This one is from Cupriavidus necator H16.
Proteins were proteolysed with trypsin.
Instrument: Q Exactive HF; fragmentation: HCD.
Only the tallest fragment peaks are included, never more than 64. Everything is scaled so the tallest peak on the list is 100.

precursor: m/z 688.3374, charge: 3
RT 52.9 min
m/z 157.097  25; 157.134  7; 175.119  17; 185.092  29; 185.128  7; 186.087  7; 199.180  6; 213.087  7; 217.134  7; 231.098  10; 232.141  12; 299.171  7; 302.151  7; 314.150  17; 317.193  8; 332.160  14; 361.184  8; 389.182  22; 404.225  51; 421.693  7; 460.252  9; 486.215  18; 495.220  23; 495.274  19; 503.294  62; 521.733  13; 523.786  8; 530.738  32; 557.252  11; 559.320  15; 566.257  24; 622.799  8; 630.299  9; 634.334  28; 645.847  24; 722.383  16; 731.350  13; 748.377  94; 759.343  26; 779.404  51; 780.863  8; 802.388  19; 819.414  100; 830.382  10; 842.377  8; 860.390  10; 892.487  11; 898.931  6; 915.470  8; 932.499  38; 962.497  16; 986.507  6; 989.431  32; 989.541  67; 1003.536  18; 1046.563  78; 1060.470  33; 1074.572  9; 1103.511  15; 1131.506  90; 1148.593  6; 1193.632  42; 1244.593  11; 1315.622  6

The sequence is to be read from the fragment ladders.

A precursor at m/z 688.3374 with charge 3+ means a neutral mass of 2061.990 Da.

The y ladder begins at 19.018 (water plus a proton) and is read from the C-terminus:
y1 175.119: +156.101 = R
y3 317.193: +142.074 = a mass that would fit A + A
y4 404.225: +87.032 = S
y5 503.294: +99.069 = V
y6 634.334: +131.040 = M
y7 748.377: +114.043 = N
y8 819.414: +71.037 = A
y9 932.499: +113.085 = L/I
y10 1003.536: +71.037 = A
y11 1074.572: +71.036 = A
MH+ exceeds the last y ion by 988.43, corresponding to a gap, not read here

b fragments, read from the N-terminus, starting with one proton (1.007):
b(n) 630.299: +629.292 = a gap, not read here
b(n) 759.343: +129.044 = E
b(n) 860.390: +101.047 = T
b(n) 989.431: +129.041 = E
b(n) 1060.470: +71.039 = A
b(n) 1131.506: +71.036 = A
b(n) 1244.593: +113.087 = L/I
b(n) 1315.622: +71.029 = A

Result: [gap 629.292]ETEAALANMVS[gap 142.074]R, incomplete where a mass is shown. L = Leu or Ile.

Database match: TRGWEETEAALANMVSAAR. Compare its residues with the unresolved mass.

The gap of 629.292 is TRGWE, calculated 629.292.
The gap of 142.074 is AA, calculated 142.074.
Peptide mass: 2061.990 Da (calculated).

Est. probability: 99%
Peak identities: 175.119: y1, 317.193: y3, 404.225: y4, 503.294: y5, 634.334: y6, 748.377: y7, 819.414: y8, 932.499: y9, 1003.536: y10, 1074.572: y11, 630.299: b5, 759.343: b6, 860.390: b7, 989.431: b8, 495.220: b8++, 1060.470: b9, 530.738: b9++, 1131.506: b10, 566.257: b10++, 1244.593: b11, 622.799: b11++, 1315.622: b12, 780.863: b14++, 731.350: y7-NH3, 802.388: y8-NH3, 915.470: y9-NH3, 986.507: y10-NH3, 842.377: b7-H2O, 421.693: b7-H2O++, 486.215: b8-H2O++, 521.733: b9-H2O++, 557.252: b10-H2O++, 1103.511: a10, 157.134: internal-AL-CO, 185.128: internal-AL, 186.087: internal-AN, 213.087: internal-ET-H2O, 231.098: internal-ET, 299.171: internal-LAN